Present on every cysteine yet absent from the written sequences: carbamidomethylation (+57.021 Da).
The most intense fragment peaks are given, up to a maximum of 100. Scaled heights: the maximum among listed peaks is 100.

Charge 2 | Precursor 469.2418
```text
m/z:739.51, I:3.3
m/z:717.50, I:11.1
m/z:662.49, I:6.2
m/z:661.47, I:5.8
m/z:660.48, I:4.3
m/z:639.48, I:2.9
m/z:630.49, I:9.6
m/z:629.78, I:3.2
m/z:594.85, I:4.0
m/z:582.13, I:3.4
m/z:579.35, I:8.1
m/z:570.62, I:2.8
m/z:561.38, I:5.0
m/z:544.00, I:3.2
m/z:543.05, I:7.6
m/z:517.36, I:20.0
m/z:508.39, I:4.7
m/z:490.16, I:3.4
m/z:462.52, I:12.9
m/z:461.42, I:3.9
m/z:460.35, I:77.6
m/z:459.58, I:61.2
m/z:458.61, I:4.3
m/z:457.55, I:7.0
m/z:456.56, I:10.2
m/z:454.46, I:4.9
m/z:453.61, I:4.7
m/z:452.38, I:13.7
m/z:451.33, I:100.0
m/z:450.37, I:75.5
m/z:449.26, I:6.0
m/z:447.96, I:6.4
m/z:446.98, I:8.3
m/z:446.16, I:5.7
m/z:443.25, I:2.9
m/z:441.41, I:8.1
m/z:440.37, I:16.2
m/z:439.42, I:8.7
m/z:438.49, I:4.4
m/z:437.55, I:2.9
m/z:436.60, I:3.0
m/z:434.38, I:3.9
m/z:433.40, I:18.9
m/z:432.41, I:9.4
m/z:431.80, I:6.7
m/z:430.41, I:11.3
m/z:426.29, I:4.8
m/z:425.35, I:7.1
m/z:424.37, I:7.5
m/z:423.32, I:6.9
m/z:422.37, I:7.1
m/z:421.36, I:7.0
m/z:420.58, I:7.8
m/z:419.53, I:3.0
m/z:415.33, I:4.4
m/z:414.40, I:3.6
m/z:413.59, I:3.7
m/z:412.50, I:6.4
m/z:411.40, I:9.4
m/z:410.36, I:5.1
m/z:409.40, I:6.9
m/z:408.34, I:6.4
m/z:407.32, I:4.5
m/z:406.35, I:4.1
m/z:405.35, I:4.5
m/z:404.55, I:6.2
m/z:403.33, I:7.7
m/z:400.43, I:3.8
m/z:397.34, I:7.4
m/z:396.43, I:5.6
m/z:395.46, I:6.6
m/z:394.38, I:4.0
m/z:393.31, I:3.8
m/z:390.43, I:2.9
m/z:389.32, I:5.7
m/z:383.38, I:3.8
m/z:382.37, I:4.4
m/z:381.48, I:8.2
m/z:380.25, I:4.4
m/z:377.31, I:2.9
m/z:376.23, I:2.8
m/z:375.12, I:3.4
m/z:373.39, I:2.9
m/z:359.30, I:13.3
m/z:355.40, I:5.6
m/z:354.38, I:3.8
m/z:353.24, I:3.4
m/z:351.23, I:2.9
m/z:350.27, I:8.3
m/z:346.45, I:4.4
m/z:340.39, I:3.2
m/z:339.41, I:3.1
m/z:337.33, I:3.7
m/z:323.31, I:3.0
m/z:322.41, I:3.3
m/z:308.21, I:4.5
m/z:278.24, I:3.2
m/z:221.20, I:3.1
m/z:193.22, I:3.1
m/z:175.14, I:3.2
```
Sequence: GYSLSAPSR
How sure: near certain
Could also be: none found
Calculated monoisotopic mass: 936.4665 Da
Cleavages seen: 6 of 8
Species: Homo sapiens
Order taken from the database: G1-Y2, P7-S8
Peak annotations: {"175.14": "y1+", "359.30": "y3+", "430.41": "y4+", "517.36": "y5+", "630.49": "y6+", "717.50": "y7+", "221.20": "b2+", "308.21": "b3+", "508.39": "b5+", "579.35": "b6+", "350.27": "y7-H2O++", "403.33": "b4-H2O+", "561.38": "b6-H2O+", "193.22": "a2+", "460.35": "p-H2O++"}

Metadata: Material from Homo sapiens was analysed. Sample details: material: carotid atherosclerotic plaque tissue; clinical group: carotid atherosclerosis; method: SDS-PAGE in-gel tryptic digest, label-free LC-MS/MS; fraction: gel band 1. The digest was prepared with trypsin. Method used for fragmentation: CID. Fragment m/z values are accurate only to about 0.5.